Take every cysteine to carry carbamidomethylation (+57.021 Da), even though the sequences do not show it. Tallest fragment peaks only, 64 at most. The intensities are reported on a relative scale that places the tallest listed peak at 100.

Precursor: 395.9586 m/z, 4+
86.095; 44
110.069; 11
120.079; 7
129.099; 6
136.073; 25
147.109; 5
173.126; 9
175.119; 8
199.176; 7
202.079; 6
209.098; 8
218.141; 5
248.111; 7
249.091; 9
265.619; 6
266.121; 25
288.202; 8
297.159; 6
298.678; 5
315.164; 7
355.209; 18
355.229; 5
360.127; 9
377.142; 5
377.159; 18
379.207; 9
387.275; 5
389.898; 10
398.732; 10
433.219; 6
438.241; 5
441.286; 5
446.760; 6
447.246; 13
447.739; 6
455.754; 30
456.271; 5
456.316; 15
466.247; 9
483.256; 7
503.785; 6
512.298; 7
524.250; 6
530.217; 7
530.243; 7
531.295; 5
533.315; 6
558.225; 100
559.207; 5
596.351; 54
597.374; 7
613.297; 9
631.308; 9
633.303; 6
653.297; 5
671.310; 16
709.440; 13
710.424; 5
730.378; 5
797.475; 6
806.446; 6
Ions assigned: b4 558.225 | y5 596.351 | imm. L/I 86.095 | y8²⁺ 455.754 | b2 266.121 | imm. Y 136.073 | b3-H2O 377.159 | y3 355.209 | b5 671.310 | y8-NH3²⁺ 447.246 | y6 709.440 | imm. H 110.069 | y7²⁺ 398.732 | y4-NH3 466.247 | int(LQH) 379.207 | b2-H2O 248.111 | y4 483.256 | int(LNS) 315.164 | y9²⁺ 512.298 | y9-NH3²⁺ 503.785 | y8-H2O²⁺ 446.760 | int(NS) 202.079 | y1 147.109 | y5²⁺ 298.678 | int(ILQ) 355.229 | b5-H2O 653.297
Top candidate: HQEYLNSILQHAK 0.99
Calculated monoisotopic mass: 1579.8107 Da; Mass error: -3.4 ppm; Matched intensity: 66%; Precursor neutral mass: 1579.805 Da

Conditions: The sample was taken from Homo sapiens. The sample: strain: 201B7 induced pluripotent stem cell line (passage 32); material: cell lysate tryptic digest. Enzyme: trypsin. Run on TripleTOF 5600.